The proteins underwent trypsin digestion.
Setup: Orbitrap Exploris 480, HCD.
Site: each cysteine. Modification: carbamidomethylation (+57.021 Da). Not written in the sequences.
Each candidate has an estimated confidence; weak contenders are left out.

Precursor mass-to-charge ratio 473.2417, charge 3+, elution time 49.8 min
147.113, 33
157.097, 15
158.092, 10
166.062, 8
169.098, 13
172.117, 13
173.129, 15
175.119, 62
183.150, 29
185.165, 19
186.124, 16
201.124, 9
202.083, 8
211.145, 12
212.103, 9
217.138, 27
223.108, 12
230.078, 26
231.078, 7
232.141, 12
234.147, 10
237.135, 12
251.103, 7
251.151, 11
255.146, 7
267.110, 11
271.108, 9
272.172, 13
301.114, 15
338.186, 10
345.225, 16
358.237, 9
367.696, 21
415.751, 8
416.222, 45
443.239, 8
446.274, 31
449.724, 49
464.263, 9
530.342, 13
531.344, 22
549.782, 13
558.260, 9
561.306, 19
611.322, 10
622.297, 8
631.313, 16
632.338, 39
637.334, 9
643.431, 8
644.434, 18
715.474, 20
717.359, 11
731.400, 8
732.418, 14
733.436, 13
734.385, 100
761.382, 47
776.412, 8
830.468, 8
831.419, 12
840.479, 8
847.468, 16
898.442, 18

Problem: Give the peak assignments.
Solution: 175.12 -> y1 +R, 446.27 -> y4 +GTI, 561.31 -> y5 +D, 632.34 -> y6 +A, 761.38 -> y7 +E, 898.44 -> y8 +H, 449.72 -> y8++, 549.78 -> y10++ +SL, 631.31 -> y11++ +Y, 157.10 -> b2 +GV, 622.30 -> b12++, 158.09 -> y1-NH3, 186.12 -> y3-H2O++, 338.19 -> SLH internal

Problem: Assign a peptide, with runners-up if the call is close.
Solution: GVYSLHEADGTIR (confidence 99%)

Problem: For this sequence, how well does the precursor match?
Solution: The theoretical value, m/z 473.2405, yields a relative error of +2.5 ppm.

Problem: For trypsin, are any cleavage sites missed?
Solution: None were missed.

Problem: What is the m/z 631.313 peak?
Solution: Assignment for m/z 631.313: y11++, i.e. the last 11 residues (YSLHEADGTIR), charge 2+.